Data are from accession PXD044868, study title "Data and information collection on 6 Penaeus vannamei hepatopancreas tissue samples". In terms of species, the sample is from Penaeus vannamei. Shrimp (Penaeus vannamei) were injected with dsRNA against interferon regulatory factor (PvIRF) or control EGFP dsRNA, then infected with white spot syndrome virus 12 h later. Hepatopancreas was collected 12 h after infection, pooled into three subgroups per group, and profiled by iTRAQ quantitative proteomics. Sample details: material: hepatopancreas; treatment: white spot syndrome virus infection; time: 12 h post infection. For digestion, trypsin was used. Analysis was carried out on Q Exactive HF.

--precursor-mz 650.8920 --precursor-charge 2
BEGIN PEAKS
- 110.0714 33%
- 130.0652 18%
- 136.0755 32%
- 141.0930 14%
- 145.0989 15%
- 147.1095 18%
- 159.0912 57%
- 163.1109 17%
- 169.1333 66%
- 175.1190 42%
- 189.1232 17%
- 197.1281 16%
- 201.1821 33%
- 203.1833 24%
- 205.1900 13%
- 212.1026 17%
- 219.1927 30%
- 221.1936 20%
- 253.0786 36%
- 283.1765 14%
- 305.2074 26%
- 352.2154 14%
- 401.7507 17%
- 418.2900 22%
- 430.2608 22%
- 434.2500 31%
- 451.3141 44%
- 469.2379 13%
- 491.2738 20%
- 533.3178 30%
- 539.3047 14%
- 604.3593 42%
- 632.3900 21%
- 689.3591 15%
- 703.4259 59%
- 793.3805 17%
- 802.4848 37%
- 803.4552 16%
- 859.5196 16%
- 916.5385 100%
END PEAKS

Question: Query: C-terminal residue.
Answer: It is alanine (A).

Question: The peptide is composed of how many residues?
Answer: It contains 11 residues.

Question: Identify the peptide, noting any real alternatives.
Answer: {"[iTRAQ8plex]-GEIVVGGPVVA": "99%"}

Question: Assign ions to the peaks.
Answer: 189.12 y(2), 212.10 internal GGP, 491.27 b(2), 604.36 b(3), 703.43 b(4), 802.48 b(5), 859.52 b(6), 916.54 b(7)

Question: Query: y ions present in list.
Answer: y2.

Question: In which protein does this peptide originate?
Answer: long-chain-fatty-acid--CoA ligase (C7M84_018912, A0A3R7QCE8), residues 477 to 487.

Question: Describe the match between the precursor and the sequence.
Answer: The mass error is -0.8 ppm, as the calculated m/z is 650.8925.